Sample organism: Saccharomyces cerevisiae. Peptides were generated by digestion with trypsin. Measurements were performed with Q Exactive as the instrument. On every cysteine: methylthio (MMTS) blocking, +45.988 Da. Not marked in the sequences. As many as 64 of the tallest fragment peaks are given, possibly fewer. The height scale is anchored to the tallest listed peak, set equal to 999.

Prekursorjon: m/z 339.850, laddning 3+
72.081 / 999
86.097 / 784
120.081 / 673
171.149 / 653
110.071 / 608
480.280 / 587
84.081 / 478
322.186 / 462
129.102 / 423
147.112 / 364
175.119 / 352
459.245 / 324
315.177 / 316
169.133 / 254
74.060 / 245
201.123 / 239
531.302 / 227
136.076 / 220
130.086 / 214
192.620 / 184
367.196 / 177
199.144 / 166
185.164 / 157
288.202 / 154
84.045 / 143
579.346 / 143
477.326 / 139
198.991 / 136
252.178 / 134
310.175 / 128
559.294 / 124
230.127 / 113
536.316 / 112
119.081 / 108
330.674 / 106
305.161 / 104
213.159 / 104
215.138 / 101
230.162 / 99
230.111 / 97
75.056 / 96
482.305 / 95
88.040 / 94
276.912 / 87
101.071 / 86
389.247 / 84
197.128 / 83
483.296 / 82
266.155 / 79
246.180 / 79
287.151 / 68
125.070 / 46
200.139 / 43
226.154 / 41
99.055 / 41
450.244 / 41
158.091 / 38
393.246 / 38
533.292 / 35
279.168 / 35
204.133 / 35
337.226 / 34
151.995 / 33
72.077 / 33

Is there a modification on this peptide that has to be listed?
No modification to report.

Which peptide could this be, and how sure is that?
TRGPFHFR (strong, 95%)

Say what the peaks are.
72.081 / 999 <?>
86.097 / 784 <?>
120.081 / 673 <immonium F>
171.149 / 653 <?>
110.071 / 608 <immonium H>
480.280 / 587 <?>
84.081 / 478 <?>
322.186 / 462 <y2>
129.102 / 423 <?>
147.112 / 364 <?>
175.119 / 352 <y1>
459.245 / 324 <y3>
315.177 / 316 <b3>
169.133 / 254 <?>
74.060 / 245 <a1>
201.123 / 239 <?>
531.302 / 227 <a5>
136.076 / 220 <?>
130.086 / 214 <?>
192.620 / 184 <?>
367.196 / 177 <?>
199.144 / 166 <?>
185.164 / 157 <?>
288.202 / 154 <?>
84.045 / 143 <?>
579.346 / 143 <?>
477.326 / 139 <?>
198.991 / 136 <?>
252.178 / 134 <?>
310.175 / 128 <?>
559.294 / 124 <b5>
230.127 / 113 <y3²⁺>
536.316 / 112 <?>
119.081 / 108 <?>
330.674 / 106 <?>
305.161 / 104 <y2-NH3>
213.159 / 104 <?>
215.138 / 101 <?>
230.162 / 99 <a2>
230.111 / 97 <?>
75.056 / 96 <?>
482.305 / 95 <?>
88.040 / 94 <?>
276.912 / 87 <?>
101.071 / 86 <?>
389.247 / 84 <?>
197.128 / 83 <?>
483.296 / 82 <?>
266.155 / 79 <?>
246.180 / 79 <?>
287.151 / 68 <?>
125.070 / 46 <?>
200.139 / 43 <?>
226.154 / 41 <?>
99.055 / 41 <?>
450.244 / 41 <?>
158.091 / 38 <b3²⁺>
393.246 / 38 <?>
533.292 / 35 <?>
279.168 / 35 <?>
204.133 / 35 <?>
337.226 / 34 <?>
151.995 / 33 <?>
72.077 / 33 <?>